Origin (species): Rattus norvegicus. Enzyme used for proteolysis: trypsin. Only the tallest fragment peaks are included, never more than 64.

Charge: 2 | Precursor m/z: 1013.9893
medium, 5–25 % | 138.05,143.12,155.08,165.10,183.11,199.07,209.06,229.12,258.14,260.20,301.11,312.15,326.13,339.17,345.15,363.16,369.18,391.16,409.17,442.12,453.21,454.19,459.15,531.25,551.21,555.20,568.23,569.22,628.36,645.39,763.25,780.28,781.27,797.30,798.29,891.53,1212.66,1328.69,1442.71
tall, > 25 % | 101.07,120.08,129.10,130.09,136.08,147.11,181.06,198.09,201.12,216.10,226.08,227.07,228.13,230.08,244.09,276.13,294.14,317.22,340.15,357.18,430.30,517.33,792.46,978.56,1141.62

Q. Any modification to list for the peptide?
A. The answer is no.

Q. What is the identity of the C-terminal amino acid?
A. Lysine, symbol K.

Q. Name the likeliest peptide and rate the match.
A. QDLNDNDAYSVFQSIGLK
ID confidence: 99%

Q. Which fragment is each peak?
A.
* 101.07 = a(1)+
* 120.08 = imm F
* 129.10 = y(1)-H2O+
* 130.09 = y(1)-NH3+
* 136.08 = imm Y
* 147.11 = y(1)+
* 183.11 = int SI-H2O
* 201.12 = int SI
* 216.10 = a(2)+
* 226.08 = b(2)-H2O+
* 227.07 = b(2)-NH3+
* 228.13 = int LN
* 229.12 = int DL
* 230.08 = int ND
* 244.09 = b(2)+
* 258.14 = int SIG
* 260.20 = y(2)+
* 276.13 = int FQ
* 301.11 = int NDA
* 317.22 = y(3)+
* 339.17 = b(3)-H2O+
* 340.15 = b(3)-NH3+
* 345.15 = int FQS-H2O
* 357.18 = b(3)+
* 363.16 = int FQS
* 430.30 = y(4)+
* 453.21 = b(4)-H2O+
* 454.19 = b(4)-NH3+
* 459.15 = int NDND
* 517.33 = y(5)+
* 568.23 = b(5)-H2O+
* 569.22 = b(5)-NH3+
* 628.36 = y(6)-NH3+
* 645.39 = y(6)+
* 792.46 = y(7)+
* 797.30 = b(7)-H2O+
* 798.29 = b(7)-NH3+
* 891.53 = y(8)+
* 978.56 = y(9)+
* 1141.62 = y(10)+
* 1212.66 = y(11)+

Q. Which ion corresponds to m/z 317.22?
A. The ion y(3)+ gives the peak at m/z 317.22; it corresponds to the last 3 residues (GLK), charge 1+.